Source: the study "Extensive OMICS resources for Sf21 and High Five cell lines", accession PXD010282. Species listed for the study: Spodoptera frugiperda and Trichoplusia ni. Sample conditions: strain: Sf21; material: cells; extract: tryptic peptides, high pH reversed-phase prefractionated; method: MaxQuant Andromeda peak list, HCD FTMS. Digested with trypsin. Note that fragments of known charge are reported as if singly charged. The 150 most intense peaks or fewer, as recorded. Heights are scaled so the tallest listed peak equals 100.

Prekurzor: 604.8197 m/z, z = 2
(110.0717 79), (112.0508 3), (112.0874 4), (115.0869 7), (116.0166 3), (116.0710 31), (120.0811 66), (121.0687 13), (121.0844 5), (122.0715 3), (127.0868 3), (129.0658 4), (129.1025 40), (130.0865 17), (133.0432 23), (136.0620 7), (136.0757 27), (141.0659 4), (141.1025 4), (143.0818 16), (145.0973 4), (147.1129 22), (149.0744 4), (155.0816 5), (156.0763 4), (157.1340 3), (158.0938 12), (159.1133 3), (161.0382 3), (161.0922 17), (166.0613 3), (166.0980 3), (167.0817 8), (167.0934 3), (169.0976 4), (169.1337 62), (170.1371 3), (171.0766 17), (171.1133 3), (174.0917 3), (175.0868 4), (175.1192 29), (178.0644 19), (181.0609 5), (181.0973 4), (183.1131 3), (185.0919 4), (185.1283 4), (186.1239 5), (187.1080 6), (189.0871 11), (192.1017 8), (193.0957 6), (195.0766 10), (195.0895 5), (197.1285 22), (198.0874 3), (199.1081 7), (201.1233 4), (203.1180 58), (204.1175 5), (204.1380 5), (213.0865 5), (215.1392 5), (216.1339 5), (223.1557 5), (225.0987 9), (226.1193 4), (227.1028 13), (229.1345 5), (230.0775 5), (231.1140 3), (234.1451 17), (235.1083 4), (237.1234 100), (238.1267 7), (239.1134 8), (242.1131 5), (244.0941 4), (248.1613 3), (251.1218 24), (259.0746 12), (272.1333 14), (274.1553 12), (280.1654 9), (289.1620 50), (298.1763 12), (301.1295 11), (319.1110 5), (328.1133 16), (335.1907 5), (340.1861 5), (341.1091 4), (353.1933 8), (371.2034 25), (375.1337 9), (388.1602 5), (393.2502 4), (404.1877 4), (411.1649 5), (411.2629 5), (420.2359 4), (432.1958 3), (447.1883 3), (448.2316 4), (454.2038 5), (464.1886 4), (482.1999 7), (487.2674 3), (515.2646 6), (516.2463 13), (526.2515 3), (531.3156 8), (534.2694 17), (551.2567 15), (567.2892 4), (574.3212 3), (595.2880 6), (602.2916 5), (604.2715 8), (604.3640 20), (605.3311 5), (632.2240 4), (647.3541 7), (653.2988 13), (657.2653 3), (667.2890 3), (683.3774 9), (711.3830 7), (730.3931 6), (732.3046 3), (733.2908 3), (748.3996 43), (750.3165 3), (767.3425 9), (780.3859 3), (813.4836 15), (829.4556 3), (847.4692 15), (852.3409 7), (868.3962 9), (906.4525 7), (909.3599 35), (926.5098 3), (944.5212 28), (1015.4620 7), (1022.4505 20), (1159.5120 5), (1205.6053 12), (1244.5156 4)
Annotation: 147.1129 y1 +K | 234.1451 y2 +S | 371.2034 y3 +H | 534.2694 y4 +Y | 647.3541 y5 +I | 748.3996 y6 +T | 847.4692 y7 +V | 944.5212 y8 +P | 129.1025 y1-H2O | 130.0865 y1-NH3 | 216.1339 y2-H2O | 353.1933 y3-H2O | 730.3931 y6-H2O | 829.4556 y7-H2O | 926.5098 y8-H2O | 237.1234 a2 | 280.1654 internal PVT-H2O | 298.1763 internal PVT | 388.1602 internal YHS | 411.2629 internal PVTI | 515.2646 internal TIYH | 574.3212 internal PVTIY | 711.3830 internal PVTIYH | 110.0717 immonium H | 136.0757 immonium Y | 238.1267 a2 13C
Best hit: TYPVTIYHSK
How sure: secure, 99%
Modified residues: none | Elemental formula: C57H85N13O16 | Monoisotopic mass: 1207.6237 Da | Backbone bonds with an ion: 8 of 9 | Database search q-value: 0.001 | Order not fixed by the main ion series: T1-Y2